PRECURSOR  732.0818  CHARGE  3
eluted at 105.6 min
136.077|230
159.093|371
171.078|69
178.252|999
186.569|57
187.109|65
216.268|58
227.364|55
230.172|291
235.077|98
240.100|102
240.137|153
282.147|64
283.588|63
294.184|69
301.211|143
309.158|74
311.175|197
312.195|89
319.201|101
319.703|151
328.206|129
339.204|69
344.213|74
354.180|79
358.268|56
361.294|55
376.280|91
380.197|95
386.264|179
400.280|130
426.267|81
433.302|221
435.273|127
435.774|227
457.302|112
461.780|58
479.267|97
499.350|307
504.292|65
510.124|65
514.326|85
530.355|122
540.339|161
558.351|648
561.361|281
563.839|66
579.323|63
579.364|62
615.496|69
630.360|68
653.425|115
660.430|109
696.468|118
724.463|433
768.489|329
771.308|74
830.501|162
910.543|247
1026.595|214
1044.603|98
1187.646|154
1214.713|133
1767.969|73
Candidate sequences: {"(tmt)-GVLPGAWYNISM(ox)VQGK(tmt)": 0.99}
Precursor error: +9.7 ppm
Share of listed intensity explained: 36%
Cleavages seen: 10 of 15
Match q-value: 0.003
Source protein: Flagellar Assembly Protein A N-terminal region domain-containing protein (Dhaf_4099, B8FTL6)
Measured neutral mass: 2193.224 Da
Stretches of unproven order: G1-V2, P4-G5, Y8-N9, I10-M12
Marked peaks: 136.08 [imm(Y)] | 159.09 [imm(W)] | 230.17 [tag ion] | 339.20 [internal-LPGA] | 358.27 [a2] | 376.28 [y1] | 386.26 [b2] | 433.30 [y2] | 499.35 [b3] | 504.29 [y7(2+)] | 561.36 [y3] | 653.43 [b5] | 660.43 [y4] | 696.47 [a6] | 724.46 [b6] | 830.50 [y6-CH4SO] | 910.54 [b7] | 1187.65 [b9]

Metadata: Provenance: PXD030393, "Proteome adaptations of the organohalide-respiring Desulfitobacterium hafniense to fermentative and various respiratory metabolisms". Taxon: Desulfitobacterium hafniense DCB-2. Proteins were digested with trypsin. Acquired on Orbitrap Fusion Lumos with HCD.